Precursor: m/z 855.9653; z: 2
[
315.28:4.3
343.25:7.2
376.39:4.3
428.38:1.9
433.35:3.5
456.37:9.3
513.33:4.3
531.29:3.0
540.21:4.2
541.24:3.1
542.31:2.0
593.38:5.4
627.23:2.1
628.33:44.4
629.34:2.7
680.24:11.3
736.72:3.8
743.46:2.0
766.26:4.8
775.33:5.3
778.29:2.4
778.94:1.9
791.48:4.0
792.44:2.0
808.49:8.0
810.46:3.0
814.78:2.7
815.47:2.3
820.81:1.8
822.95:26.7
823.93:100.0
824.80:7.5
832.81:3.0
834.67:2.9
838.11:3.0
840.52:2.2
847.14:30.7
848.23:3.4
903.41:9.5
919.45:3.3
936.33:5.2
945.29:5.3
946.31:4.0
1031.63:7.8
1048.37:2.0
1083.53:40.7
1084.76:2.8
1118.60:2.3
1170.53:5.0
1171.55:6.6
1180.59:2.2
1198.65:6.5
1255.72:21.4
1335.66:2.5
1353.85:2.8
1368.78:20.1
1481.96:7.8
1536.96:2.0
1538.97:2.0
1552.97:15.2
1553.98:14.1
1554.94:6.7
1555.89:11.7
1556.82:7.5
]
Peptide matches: {"[TMT6plex]-LLGDFQQSC[Carbamidomethyl]GK[TMT6plex]": 0.99}
Modified residues: a TMT 6/10/11-plex tag on the N-terminus, carbamidomethylation on C9 and a TMT 6/10/11-plex tag on K11
Calculated monoisotopic mass: 1709.9176 Da
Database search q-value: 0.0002
From protein: Guanine nucleotide-binding protein-like 3 (Gnl3, Q8CI11)
Residues: 238-248
Organism: Mus musculus
Neutral mass: 1709.916 Da
Assigned peaks:
[
315.28:4.3 = a1
343.25:7.2 = b1
376.39:4.3 = y1
428.38:1.9 = a2
433.35:3.5 = y2
456.37:9.3 = b2
513.33:4.3 = b3
531.29:3.0 = none
540.21:4.2 = none
541.24:3.1 = none
542.31:2.0 = none
593.38:5.4 = y3
627.23:2.1 = none
628.33:44.4 = b4
629.34:2.7 = b4 13C
680.24:11.3 = y4
736.72:3.8 = none
743.46:2.0 = none
766.26:4.8 = none
775.33:5.3 = b5
778.29:2.4 = none
778.94:1.9 = none
791.48:4.0 = y5-NH3
792.44:2.0 = y5-NH3 13C
808.49:8.0 = y5
810.46:3.0 = none
814.78:2.7 = none
815.47:2.3 = none
820.81:1.8 = none
822.95:26.7 = none
823.93:100.0 = none
824.80:7.5 = none
832.81:3.0 = none
834.67:2.9 = none
838.11:3.0 = none
840.52:2.2 = none
847.14:30.7 = precursor-H2O++
848.23:3.4 = none
903.41:9.5 = b6
919.45:3.3 = y6-NH3
936.33:5.2 = none
945.29:5.3 = none
946.31:4.0 = none
1031.63:7.8 = b7
1048.37:2.0 = none
1083.53:40.7 = y7
1084.76:2.8 = none
1118.60:2.3 = b8
1170.53:5.0 = none
1171.55:6.6 = none
1180.59:2.2 = y8-H2O
1198.65:6.5 = y8
1255.72:21.4 = y9
1335.66:2.5 = b10
1353.85:2.8 = none
1368.78:20.1 = y10
1481.96:7.8 = none
1536.96:2.0 = none
1538.97:2.0 = none
1552.97:15.2 = none
1553.98:14.1 = none
1554.94:6.7 = none
1555.89:11.7 = none
1556.82:7.5 = none
]

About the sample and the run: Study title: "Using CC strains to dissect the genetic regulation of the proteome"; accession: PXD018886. The sample was taken from Mus musculus. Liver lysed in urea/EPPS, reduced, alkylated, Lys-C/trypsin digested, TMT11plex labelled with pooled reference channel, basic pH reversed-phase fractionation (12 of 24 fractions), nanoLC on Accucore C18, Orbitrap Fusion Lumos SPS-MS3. Sample conditions: material: liver; strain: Collaborative Cross inbred strains (mixed); mixed: 10 Collaborative Cross mice of both sexes plus pooled reference channel. Protease for the digest: trypsin. Note that the data were acquired on Orbitrap Fusion Lumos with CID fragmentation. Fragments were measured at unit resolution, so match them within 0.5 m/z.